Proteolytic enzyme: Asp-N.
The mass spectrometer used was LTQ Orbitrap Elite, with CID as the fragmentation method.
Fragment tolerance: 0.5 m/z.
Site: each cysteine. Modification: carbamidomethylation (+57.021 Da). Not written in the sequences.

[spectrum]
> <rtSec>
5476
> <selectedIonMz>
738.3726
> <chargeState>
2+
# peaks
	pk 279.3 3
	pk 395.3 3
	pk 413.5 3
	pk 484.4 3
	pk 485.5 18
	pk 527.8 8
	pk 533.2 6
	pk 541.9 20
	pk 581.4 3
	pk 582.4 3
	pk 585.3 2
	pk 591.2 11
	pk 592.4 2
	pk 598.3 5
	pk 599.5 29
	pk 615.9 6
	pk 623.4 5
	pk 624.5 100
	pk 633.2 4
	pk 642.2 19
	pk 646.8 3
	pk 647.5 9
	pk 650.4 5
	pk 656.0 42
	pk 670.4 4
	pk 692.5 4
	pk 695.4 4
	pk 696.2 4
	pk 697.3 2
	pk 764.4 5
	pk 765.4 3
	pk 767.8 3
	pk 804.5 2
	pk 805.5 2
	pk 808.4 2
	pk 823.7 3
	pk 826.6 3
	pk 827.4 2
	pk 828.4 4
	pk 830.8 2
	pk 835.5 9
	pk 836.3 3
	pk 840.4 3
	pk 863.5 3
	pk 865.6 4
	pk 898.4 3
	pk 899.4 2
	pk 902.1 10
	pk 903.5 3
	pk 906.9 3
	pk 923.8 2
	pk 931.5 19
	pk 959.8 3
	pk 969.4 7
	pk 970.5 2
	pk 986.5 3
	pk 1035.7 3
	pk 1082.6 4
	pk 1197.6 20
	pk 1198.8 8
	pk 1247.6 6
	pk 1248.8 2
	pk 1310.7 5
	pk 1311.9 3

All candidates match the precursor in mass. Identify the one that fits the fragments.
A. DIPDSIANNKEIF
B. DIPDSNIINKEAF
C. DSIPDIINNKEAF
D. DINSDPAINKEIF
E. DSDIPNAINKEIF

Option A: DIPDSIANNKEIF. Matched b and y ions per candidate: 13 for A, 7 for B, 5 for C, 11 for D and 9 for E.

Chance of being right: 0.99
Peak annotations:
- 279.3: y2
- 599.5: b11++
- 623.4: b6-H2O
- 624.5: y11++
- 650.4: y5
- 656.0: b12++
- 764.4: y6
- 765.4: y6 isotope
- 808.4: b8-H2O
- 826.6: b8
- 835.5: y7
- 836.3: y7 isotope
- 931.5: y8-NH3
- 1035.7: y9
- 1197.6: b11
- 1198.8: b11 isotope
- 1247.6: y11
- 1248.8: y11 isotope
- 1310.7: b12
- 1311.9: b12 isotope